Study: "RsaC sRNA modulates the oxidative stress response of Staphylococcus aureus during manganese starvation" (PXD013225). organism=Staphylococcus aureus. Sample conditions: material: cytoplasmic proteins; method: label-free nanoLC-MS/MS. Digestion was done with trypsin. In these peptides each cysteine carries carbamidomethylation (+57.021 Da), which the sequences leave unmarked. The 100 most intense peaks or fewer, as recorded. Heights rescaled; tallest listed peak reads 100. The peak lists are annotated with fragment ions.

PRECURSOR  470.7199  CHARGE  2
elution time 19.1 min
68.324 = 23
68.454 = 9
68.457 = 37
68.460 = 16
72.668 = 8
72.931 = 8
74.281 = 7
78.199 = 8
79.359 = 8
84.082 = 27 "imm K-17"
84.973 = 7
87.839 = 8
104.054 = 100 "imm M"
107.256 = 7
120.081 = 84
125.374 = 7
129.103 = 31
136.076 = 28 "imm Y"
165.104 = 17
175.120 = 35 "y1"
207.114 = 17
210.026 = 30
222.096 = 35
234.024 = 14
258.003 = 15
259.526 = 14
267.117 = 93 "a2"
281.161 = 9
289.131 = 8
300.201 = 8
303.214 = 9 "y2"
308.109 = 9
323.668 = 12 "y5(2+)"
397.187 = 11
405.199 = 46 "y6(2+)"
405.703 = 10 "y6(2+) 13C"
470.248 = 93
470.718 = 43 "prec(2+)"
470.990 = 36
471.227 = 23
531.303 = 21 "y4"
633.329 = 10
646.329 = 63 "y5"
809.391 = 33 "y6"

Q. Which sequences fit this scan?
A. MYDNNKR
Reliability: 99%

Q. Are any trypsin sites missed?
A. Total missed: 1 (after K6).

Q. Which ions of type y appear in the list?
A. y1, y2, y4, y5 and y6.